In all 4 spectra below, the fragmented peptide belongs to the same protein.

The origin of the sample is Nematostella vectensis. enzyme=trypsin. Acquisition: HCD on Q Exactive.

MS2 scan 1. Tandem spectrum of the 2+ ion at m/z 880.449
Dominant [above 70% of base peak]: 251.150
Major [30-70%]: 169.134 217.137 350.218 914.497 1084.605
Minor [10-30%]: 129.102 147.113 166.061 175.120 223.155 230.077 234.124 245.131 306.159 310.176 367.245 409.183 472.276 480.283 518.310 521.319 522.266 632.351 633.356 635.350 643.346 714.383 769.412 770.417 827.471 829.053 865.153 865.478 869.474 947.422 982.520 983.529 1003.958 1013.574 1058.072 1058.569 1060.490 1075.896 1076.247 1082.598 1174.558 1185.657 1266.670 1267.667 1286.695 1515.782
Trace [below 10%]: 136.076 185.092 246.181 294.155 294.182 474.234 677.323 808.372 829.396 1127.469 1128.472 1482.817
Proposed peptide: LMNDTTAVSLAYGIYK
Conf.: firm
Fragment assignments: y1 at 147.113 | y2 at 310.176 | y4 at 480.283 | y5 at 643.346 | y6 at 714.383 | y7 at 827.471 | y8 at 914.497 | y9 at 1013.574 | y10 at 1084.605 | y11 at 1185.657 | y12 at 1286.695 | y14 at 1515.782 | b2 at 245.131 | y1-H2O at 129.102 | y12-NH3²⁺ at 635.350 | a2 at 217.137 | Y immonium at 136.076

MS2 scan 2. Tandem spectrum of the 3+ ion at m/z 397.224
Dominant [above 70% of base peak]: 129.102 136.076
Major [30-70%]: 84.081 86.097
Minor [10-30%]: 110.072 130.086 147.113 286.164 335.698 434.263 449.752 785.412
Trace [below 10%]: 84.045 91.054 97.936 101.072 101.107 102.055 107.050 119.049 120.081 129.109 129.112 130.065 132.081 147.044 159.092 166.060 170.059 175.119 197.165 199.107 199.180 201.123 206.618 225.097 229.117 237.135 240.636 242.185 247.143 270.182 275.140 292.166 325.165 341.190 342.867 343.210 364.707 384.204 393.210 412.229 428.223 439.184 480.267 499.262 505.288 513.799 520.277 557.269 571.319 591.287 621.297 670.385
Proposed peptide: YKIDVHSSIK
Conf.: firm
Fragment assignments: y1 at 147.113 | y4 at 434.263 | y5 at 571.319 | y5²⁺ at 286.164 | y6 at 670.385 | y6²⁺ at 335.698 | y7 at 785.412 | y7²⁺ at 393.210 | y8²⁺ at 449.752 | y9²⁺ at 513.799 | y9³⁺ at 342.867 | b2 at 292.166 | b4 at 520.277 | y1-H2O at 129.102 | y1-NH3 at 130.086 | y2-H2O at 242.185 | y7-H2O²⁺ at 384.204 | y9-NH3²⁺ at 505.288 | b2-NH3 at 275.140 | internal SI at 201.123 | internal HS at 225.097 | internal ID at 229.117 | internal VH at 237.135 | K-NH3 immonium at 84.081 | L/I immonium at 86.097 | K immonium at 101.107 | H immonium at 110.072 | Y immonium at 136.076

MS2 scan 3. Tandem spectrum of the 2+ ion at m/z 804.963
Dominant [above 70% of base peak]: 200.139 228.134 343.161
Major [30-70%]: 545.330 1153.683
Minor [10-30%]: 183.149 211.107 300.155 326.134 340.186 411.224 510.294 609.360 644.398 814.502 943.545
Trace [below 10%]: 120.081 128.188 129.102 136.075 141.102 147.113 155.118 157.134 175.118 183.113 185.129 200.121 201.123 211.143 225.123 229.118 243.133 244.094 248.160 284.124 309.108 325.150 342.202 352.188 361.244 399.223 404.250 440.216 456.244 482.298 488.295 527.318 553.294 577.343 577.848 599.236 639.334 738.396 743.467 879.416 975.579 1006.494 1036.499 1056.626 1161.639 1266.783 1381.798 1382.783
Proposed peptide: NIDLPIEAVVPSLTK
Conf.: firm
Fragment assignments: y1 at 147.113 | y2 at 248.160 | y3 at 361.244 | y5 at 545.330 | y6 at 644.398 | y7 at 743.467 | y8 at 814.502 | y9 at 943.545 | y10 at 1056.626 | y11 at 1153.683 | y11²⁺ at 577.343 | y13 at 1381.798 | b2 at 228.134 | b3 at 343.161 | b4 at 456.244 | b5 at 553.294 | b11 at 1161.639 | y1-H2O at 129.102 | y5-H2O at 527.318 | b2-NH3 at 211.107 | b3-H2O at 325.150 | b3-NH3 at 326.134 | a2 at 200.139 | internal SL-H2O at 183.113 | internal LP-CO at 183.149 | internal SL at 201.123 | internal LP at 211.143 | internal IE-H2O at 225.123 | internal ID at 229.118 | internal IE at 243.133 | internal EAV at 300.155 | internal PIE at 340.186 | internal IDL at 342.202 | internal EAVV at 399.223 | internal PIEA at 411.224 | internal PIEAV at 510.294 | internal PIEAVV at 609.360 | y11²⁺ isotope at 577.848

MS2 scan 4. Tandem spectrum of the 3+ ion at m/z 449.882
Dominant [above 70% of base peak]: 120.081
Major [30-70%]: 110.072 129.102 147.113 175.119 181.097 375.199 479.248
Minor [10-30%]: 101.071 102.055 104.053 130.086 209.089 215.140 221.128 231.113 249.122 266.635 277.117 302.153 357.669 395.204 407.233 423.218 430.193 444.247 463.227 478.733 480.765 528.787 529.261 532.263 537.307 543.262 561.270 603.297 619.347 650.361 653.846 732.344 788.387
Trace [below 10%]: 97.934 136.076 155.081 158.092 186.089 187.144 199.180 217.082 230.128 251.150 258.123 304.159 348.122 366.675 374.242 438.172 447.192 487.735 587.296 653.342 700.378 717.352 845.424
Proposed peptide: EPFELEAHYGR
Conf.: firm
Fragment assignments: y1 at 175.119 | y3 at 395.204 | y4 at 532.263 | y4²⁺ at 266.635 | y5 at 603.297 | y5²⁺ at 302.153 | y6 at 732.344 | y6²⁺ at 366.675 | y7 at 845.424 | y7²⁺ at 423.218 | y8²⁺ at 487.735 | y9²⁺ at 561.270 | y1-NH3 at 158.092 | y4-NH3²⁺ at 258.123 | y6-H2O²⁺ at 357.669 | y8-H2O²⁺ at 478.733 | b2-H2O at 209.089 | a1 at 102.055 | H immonium at 110.072 | F immonium at 120.081 | Y immonium at 136.076

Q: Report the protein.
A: Uncharacterized protein (NEMVEDRAFT_v1g233881, A7RFJ9).

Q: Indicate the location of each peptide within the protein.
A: LMNDTTAVSLAYGIYK (170-185), YKIDVHSSIK (250-259), EPFELEAHYGR (436-446), NIDLPIEAVVPSLTK (582-596).

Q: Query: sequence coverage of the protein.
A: 52/843 residues (6%).